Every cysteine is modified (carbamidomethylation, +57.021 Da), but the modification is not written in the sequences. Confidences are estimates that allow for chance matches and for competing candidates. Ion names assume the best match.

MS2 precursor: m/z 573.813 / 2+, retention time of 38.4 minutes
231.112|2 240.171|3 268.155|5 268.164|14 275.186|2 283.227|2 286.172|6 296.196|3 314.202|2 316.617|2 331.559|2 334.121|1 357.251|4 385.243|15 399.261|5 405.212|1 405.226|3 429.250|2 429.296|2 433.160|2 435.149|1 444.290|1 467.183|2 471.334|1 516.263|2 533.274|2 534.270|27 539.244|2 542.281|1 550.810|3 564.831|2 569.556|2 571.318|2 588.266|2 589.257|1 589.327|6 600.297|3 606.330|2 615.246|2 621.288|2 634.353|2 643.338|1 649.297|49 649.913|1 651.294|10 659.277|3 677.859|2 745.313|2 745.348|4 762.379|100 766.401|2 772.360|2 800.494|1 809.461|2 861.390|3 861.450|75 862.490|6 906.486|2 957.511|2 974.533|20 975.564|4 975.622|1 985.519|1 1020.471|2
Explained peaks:
405.226: y3
534.270: y4
649.297: y5
762.379: y6
861.450: y7
974.533: y8
286.172: b3
385.243: b4
516.263: y4-H2O
745.348: y6-NH3
957.511: y8-NH3
268.164: b3-H2O
357.251: a4
Best candidate: ATIVLDEMVR (very high, 99%)
Modified residues: none; Monoisotopic mass: 1145.6114 Da; Intensity explained: 73%; Cleavages seen: 6 of 9; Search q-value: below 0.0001; Source protein: Multimodular transpeptidase-transglycosylase PbpX (pbpX, A0A0H3C6C5); Location: 237-246; Measured neutral mass: 1145.611 Da; Order not fixed by the main ion series: A1-T2, M8-R10

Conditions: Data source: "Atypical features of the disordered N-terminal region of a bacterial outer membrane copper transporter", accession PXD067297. Derived from Caulobacter vibrioides NA1000. The sample: strain: NA1000; medium: PYE. For digestion, trypsin was used. Mass spectrometer used: timsTOF Pro.